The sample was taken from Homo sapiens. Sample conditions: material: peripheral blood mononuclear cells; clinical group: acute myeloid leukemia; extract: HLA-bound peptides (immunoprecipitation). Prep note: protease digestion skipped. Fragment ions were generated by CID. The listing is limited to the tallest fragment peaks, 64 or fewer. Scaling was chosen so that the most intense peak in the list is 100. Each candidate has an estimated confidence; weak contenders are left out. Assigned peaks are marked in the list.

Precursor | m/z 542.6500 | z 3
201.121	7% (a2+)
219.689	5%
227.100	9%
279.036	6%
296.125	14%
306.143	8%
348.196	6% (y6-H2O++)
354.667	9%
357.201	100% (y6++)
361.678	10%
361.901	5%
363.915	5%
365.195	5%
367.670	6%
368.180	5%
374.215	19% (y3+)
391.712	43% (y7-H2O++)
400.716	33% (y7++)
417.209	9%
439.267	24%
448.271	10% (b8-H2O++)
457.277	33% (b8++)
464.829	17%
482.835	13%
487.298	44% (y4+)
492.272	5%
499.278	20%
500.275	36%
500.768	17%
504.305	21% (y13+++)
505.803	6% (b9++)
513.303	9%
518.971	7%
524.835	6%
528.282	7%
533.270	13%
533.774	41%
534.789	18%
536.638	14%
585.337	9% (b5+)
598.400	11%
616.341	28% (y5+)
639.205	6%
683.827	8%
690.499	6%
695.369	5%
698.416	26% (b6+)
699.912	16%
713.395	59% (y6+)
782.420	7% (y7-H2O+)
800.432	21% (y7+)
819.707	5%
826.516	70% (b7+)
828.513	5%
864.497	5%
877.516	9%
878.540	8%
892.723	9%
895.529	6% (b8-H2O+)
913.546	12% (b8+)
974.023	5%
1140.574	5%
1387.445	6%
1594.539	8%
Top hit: DLSRILKSPEIQRA
P(correct): 99%
Modified residues: none
Formula: C70H124N22O22
Explained intensity: 55%
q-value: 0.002
From protein: Large ribosomal subunit protein uL4 (RPL4, P36578)
Location: 288-301
Measured neutral mass: 1624.928 Da
Order taken from the database: L2-I5, Q12-A14